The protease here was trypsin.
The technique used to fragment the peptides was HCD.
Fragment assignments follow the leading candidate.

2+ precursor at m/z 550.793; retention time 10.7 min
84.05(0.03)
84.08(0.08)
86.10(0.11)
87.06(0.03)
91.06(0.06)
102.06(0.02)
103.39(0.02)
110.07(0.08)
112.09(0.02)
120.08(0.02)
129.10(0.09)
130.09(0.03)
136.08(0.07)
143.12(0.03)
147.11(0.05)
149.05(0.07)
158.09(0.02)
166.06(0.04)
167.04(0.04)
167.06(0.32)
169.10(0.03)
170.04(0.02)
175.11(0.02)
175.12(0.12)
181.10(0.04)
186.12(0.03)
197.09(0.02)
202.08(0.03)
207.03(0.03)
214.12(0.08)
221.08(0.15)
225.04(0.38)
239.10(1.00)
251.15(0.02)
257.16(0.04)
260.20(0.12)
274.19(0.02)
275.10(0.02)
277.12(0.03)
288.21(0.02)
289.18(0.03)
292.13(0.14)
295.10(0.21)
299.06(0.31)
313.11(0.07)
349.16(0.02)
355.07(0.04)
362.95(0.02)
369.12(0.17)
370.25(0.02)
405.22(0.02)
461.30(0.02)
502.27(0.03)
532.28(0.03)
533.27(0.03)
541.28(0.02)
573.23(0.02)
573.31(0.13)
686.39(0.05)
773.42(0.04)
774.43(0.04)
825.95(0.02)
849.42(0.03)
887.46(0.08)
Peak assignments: 175.12 y1 +R; 502.27 y4 +QAQ; 573.31 y5 +A; 686.39 y6 +I; 773.42 y7 +S; 887.46 y8 +N; 214.12 b2 +VN; 158.09 y1-NH3; 197.09 b2-NH3; 186.12 a2; 84.05 imm(Q-NH3); 86.10 imm(L/I); 87.06 imm(N); 112.09 imm(R-NH3)
ID: VNNSIAQAQR
How sure: 90%
Formula: C44H77N17O16